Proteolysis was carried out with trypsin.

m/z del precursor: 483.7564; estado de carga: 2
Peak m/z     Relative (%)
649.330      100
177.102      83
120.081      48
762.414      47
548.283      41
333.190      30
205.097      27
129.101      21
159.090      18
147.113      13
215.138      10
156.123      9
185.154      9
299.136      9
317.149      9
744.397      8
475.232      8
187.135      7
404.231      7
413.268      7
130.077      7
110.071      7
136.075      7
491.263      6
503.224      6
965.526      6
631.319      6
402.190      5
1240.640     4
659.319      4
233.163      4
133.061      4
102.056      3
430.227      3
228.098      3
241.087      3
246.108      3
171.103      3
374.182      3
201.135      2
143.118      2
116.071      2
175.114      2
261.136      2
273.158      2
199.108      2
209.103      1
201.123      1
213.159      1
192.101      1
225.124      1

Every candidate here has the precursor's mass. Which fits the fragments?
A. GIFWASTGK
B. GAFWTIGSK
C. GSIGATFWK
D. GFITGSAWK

D, GFITGSAWK.

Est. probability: 0.99
Explained peaks:
immonium F	120.081
y1-H2O	129.101
y1	147.113
immonium W	159.090
a2	177.102
b2	205.097
int. IT	215.138
int. TGS-H2O	228.098
int. TGS	246.108
y2	333.190
y3	404.231
y4	491.263
y5	548.283
y6-H2O	631.319
y6	649.330
y7-H2O	744.397
y7	762.414